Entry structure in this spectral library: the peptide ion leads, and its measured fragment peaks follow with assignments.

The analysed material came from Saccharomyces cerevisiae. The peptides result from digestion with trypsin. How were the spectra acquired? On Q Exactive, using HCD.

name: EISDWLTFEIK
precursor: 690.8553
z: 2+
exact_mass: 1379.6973
mzs: [97.381,120.080,133.064,133.085,135.080,147.112,159.091,160.908,197.128,215.138,225.122,243.132,277.216,279.328,392.820,410.829,438.900,495.003,572.977,574.975,580.265,637.351,750.432,1051.549,1138.565]
intensities: [21,9,8,14,10,11,12,8,12,100,11,10,14,14,35,44,9,8,26,9,8,28,24,9,36]
ann: [null,"F immonium",null,null,null,"y1","W immonium",null,null,"a2","b2-H2O","b2",null,null,null,null,null,null,null,null,null,"y5","y6","y8","y9"]
How sure: 0.99

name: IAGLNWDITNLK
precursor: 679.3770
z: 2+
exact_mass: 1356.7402
mzs: [120.080,129.102,136.075,143.118,147.113,157.134,185.128,227.101,228.133,234.144,242.150,253.130,327.240,355.951,377.812,390.163,483.773,501.784,703.395,889.479,1003.518,1173.622,1244.650]
intensities: [22,21,20,23,24,32,56,26,24,19,100,19,20,17,19,32,32,78,60,30,28,21,24]
ann: [null,"y1-H2O",null,null,"y1","a2","b2",null,"internal-LN",null,"b3",null,null,null,null,null,null,null,"y6","y7","y8","y10","y11"]
How sure: 0.99

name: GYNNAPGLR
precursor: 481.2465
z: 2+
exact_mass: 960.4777
mzs: [67.844,67.848,70.066,72.081,84.081,86.097,87.056,88.039,129.102,131.070,136.075,141.102,147.112,155.081,170.091,175.118,188.924,193.097,214.939,218.095,220.090,221.090,229.092,232.949,246.090,284.123,303.211,317.126,402.776,442.274,462.737,463.770,513.312,561.785,562.284,627.355,652.338,653.338,724.372,741.391]
intensities: [18,8,64,27,7,27,35,8,18,8,67,7,7,22,51,29,7,98,100,20,7,18,18,10,20,8,9,7,8,84,13,8,23,9,9,27,9,18,9,35]
ann: [null,null,"P immonium",null,null,"L/I immonium","N immonium",null,null,null,"Y immonium",null,null,"internal-PG",null,"y1",null,"a2",null,null,null,"b2","internal-NN",null,null,null,null,"b3-H2O",null,"y4",null,null,"y5",null,null,"y6",null,null,"y7-NH3","y7"]
How sure: 0.99